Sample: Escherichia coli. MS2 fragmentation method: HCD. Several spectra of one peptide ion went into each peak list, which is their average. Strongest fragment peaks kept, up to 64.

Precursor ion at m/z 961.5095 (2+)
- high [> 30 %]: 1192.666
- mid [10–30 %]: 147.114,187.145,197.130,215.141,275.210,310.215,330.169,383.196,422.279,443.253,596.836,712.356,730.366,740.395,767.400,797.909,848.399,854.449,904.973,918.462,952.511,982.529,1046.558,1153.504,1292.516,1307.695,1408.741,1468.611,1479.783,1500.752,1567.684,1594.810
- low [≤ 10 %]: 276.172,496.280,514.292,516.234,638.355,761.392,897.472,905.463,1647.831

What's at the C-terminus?
It is lysine (K).

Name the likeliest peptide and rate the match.
LTLDATDPLSKETDFKK
Estimated confidence: near certain, 99%

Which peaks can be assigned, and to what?
1192.666 (y10), 422.279 (y3), 215.141 (b2), 952.511 (parent-H2O²⁺), 1408.741 (y12), 1307.695 (y11), 854.449 (y15²⁺), 730.366 (b7), 740.395 (y13²⁺), 1500.752 (b14), 443.253 (b4), 187.145 (a2), 1594.810 (y14), 310.215 (b3-H2O), 982.529 (y8), 275.210 (y2), 596.836 (y10²⁺), 904.973 (y16²⁺), 330.169 (int TLD), 797.909 (y14²⁺), 712.356 (b7-H2O), 1479.783 (y13), 147.114 (y1), 197.130 (b2-H2O), 767.400 (y6), 276.172 (int FK), 638.355 (y5), 905.463 (y16²⁺ iso1), 514.292 (b5), 496.280 (b5-H2O), 1647.831 (b15)

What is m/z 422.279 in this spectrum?
It is y3 at m/z 422.279: the last 3 residues (FKK), charge 1+.

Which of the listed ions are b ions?
b2, b4, b5, b7, b14 and b15.

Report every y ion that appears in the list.
y1, y2, y3, y5, y6, y8, y10, y11, y12, y13, y14, y15 and y16.

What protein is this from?
Periplasmic nitrate reductase (napA, P33937), residues 804 to 820.